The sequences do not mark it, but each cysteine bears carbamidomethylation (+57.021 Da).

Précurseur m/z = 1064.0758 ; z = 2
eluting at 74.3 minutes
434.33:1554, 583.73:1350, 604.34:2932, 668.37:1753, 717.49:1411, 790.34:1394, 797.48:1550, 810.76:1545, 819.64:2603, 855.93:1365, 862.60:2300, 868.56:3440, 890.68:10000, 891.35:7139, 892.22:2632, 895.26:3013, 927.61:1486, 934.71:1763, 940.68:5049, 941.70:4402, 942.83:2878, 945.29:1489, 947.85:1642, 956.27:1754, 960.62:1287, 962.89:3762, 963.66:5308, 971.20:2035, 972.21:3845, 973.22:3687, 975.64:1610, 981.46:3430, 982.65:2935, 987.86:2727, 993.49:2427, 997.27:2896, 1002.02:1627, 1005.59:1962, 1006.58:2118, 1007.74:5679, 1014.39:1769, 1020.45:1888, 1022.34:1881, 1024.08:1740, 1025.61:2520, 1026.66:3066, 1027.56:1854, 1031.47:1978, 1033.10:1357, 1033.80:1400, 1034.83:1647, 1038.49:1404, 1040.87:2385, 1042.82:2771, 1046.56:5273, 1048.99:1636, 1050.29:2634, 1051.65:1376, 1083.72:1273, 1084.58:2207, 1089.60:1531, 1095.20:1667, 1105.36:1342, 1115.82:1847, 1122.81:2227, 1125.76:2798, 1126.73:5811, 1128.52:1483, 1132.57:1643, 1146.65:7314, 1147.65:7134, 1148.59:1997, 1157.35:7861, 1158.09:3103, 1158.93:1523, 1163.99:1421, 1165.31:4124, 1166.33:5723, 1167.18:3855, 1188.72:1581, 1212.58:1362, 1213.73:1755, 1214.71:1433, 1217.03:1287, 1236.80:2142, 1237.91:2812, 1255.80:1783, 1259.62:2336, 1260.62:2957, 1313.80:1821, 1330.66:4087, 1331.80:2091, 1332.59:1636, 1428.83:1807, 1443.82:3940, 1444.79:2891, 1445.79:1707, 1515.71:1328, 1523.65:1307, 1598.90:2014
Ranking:
* LTDSPAVLAIGEQDLGLQMR, 99%
Bonds covered: 10 of 19; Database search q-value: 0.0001
Matched peaks:
| m/z | ion |
|---|---|
| 434.33 | y3 |
| 604.34 | y5 |
| 717.49 | y6 |
| 960.62 | y8 |
| 1089.60 | y9 |
| 1146.65 | y10 |
| 1259.62 | y11 |
| 1330.66 | y12 |
| 1443.82 | y13 |
| 1007.74 | y19^2 |
| 797.48 | b8 |
| 868.56 | b9 |
| 981.46 | b10 |
| 1038.49 | b11 |
| 1523.65 | b15 |
| 1128.52 | y10-18 |
| 963.66 | b10-18 |
| 1331.80 | y12 M+1 |
| 1444.79 | y13 M+1 |

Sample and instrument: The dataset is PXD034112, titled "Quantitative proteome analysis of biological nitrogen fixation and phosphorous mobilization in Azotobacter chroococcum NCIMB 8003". The sample: organism: Azotobacter chroococcum; strain: NCIMB 8003; material: cells. Proteins were proteolysed with trypsin. Mass spectrometer Orbitrap Fusion, fragmentation CID. Fragment tolerance: 0.5 m/z.